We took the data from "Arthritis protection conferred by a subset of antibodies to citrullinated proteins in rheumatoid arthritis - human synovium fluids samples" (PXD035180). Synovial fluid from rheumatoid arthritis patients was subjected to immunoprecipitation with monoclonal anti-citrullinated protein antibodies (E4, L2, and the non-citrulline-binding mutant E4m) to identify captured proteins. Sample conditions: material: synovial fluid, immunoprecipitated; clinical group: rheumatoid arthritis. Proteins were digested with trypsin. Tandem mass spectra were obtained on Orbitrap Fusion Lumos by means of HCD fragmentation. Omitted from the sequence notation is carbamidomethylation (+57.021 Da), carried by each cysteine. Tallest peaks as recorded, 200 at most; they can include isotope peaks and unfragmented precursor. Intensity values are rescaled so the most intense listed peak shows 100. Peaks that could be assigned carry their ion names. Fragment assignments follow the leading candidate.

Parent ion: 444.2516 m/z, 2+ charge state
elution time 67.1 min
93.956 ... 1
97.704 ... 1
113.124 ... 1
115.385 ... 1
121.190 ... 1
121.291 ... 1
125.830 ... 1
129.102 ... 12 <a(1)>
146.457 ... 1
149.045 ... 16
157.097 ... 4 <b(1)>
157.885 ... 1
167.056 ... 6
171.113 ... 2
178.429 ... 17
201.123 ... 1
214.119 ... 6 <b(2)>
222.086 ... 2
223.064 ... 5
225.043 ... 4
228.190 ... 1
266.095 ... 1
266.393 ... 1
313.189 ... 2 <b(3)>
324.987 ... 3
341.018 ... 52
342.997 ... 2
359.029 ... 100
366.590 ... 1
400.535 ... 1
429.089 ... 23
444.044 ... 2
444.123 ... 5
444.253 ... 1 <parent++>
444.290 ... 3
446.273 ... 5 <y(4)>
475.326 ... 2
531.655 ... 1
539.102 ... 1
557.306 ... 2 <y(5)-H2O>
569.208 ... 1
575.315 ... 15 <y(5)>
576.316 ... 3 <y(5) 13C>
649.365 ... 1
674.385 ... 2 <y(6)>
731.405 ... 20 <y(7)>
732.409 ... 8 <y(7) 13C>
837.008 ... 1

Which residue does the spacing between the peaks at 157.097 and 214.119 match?
The observed gap, 57.022, agrees with the residue mass of glycine (G), 57.021.

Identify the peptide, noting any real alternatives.
[+43.0058]-IGVELTGR - probable, 85%

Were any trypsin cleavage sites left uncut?
Missed cleavages: none.

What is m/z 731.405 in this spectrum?
Ion y(7) is the peak at m/z 731.405: the last 7 residues (GVELTGR), charge 1+.

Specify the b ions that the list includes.
b1, b2 and b3.